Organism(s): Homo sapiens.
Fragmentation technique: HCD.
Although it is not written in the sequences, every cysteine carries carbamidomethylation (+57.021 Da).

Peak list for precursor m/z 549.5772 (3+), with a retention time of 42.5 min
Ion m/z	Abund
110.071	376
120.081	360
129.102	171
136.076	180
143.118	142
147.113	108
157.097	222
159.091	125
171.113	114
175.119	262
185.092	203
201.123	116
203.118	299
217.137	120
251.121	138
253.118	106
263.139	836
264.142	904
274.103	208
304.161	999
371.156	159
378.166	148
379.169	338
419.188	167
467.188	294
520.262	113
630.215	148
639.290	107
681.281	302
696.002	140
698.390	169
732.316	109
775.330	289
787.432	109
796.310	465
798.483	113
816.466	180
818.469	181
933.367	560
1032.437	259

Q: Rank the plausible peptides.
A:
  PSADMLVHDFDDER	almost certain

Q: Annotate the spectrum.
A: H immonium at 110.071, F immonium at 120.081, a2 at 157.097, y1 at 175.119, b2 at 185.092, internal-SAD at 274.103, y2 at 304.161, b4 at 371.156, y3 at 419.188, y7^2+ at 467.188, y5 at 681.281, y13^2+ at 775.330, y6 at 796.310, y7 at 933.367, y8 at 1032.437